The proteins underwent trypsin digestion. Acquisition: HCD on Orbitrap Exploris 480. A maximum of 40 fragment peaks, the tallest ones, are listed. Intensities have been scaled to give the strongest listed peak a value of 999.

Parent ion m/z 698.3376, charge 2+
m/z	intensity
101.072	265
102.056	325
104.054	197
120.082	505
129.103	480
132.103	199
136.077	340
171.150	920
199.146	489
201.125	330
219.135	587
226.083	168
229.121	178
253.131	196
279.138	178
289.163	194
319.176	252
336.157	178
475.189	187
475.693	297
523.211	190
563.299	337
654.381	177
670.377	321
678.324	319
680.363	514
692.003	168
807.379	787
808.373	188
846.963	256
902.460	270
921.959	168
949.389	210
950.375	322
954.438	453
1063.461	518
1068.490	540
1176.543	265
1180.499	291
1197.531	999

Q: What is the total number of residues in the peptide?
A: A total of 12 residues.

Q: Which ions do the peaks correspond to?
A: y3 +GSR 319.176 | y5 +ML 563.299 | y6 +D 678.324 | y7 +E 807.379 | y8 +F 954.438 | y9 +N 1068.490 | y10 +E 1197.531 | b2 +VV 199.146 | y10-NH3 1180.499 | a2 171.150 | internal VE-CO 201.125 | internal VE 229.121 | imm E 102.056 | imm M 104.054 | imm F 120.082

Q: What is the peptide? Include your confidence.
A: VVENFEDMLGSR (99%)